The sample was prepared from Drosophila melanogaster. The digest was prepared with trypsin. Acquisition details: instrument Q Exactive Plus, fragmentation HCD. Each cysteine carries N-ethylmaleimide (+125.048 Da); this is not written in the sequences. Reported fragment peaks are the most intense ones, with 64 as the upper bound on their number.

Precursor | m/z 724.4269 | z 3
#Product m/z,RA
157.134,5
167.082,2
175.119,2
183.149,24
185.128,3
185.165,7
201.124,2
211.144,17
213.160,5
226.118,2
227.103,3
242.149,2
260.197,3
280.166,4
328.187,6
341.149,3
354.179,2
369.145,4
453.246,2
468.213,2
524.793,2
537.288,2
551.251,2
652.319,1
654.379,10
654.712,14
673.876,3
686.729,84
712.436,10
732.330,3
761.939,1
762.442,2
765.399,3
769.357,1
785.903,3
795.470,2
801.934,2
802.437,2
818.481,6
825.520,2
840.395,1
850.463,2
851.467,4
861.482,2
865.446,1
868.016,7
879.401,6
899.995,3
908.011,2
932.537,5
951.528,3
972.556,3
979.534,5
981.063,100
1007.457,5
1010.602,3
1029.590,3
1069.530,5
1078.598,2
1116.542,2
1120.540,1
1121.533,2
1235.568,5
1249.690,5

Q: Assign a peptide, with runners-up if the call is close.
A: LPPEVINRIEGQLPQQVIK (0.99)

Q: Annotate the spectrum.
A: 183.149 -> a2 | 185.165 -> int. VI-CO | 211.144 -> b2 | 213.160 -> int. VI | 226.118 -> int. PQ | 227.103 -> int. PE | 242.149 -> int. QL | 260.197 -> y2 | 354.179 -> int. PQQ | 453.246 -> int. PQQV | 654.379 -> y17+++ | 654.712 -> y17+++ isotope | 673.876 -> b12++ | 686.729 -> y18+++ | 712.436 -> y6 | 761.939 -> y13++ | 762.442 -> y13++ isotope | 818.481 -> y14++ | 825.520 -> y7 | 868.016 -> y15++ | 932.537 -> y16++ | 972.556 -> y17-NH3++ | 981.063 -> y17++ | 1010.602 -> y9 | 1029.590 -> y18++